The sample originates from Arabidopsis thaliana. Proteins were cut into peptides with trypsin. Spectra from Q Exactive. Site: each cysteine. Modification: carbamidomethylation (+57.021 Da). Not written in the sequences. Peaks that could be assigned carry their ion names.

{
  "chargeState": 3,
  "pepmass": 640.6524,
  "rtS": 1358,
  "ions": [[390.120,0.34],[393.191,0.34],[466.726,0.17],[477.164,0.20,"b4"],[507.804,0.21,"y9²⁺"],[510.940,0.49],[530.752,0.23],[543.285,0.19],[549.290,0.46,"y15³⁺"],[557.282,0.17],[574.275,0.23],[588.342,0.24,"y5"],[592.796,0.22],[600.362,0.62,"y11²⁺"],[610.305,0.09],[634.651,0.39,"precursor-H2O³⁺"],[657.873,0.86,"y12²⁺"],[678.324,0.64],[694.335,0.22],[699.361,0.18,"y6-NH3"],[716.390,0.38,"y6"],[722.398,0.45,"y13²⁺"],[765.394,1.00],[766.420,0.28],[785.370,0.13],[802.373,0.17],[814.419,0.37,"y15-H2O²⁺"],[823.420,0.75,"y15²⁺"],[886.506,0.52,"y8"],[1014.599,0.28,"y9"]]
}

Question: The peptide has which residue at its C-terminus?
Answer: Lysine, symbol K.

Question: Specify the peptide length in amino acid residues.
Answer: It contains 17 residues.

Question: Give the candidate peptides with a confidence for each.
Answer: [Gln->pyro-Glu]-QYDSEDGKKGIQAQLEK (prob. 0.99)